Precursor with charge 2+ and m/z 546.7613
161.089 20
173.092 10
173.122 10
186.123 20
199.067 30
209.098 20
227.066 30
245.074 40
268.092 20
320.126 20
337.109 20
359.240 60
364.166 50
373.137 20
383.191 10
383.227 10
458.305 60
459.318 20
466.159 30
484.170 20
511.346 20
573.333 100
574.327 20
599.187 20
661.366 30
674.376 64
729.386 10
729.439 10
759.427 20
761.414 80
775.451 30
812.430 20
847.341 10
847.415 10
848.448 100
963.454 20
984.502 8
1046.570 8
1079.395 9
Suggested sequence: EDSSTDVLAR (confidence 0.99)
PTMs: none
Elemental formula: C43H73N13O20
Error: -1.3 ppm
Source protein: Dihydrodipicolinate reductase-like protein CRR1, chloroplastic isoform X1 (LOC101508221, A0A1S2XYT7)
Protein positions: 222-231
Measured neutral mass: 1091.508 Da
Order not shown by the fragments: E1-D2, L8-R10
Annotation: {"573.333": "y(5)", "848.448": "y(8)", "761.414": "y(7)", "674.376": "y(6)", "359.240": "y(3)", "458.305": "y(4)", "245.074": "b(2)", "227.066": "b(2)-H2O"}

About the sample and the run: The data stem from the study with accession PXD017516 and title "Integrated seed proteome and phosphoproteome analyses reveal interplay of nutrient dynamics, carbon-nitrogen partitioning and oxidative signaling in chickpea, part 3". The sample material stems from Cicer arietinum. Cleaved with trypsin. The peptides were measured on TripleTOF 6600.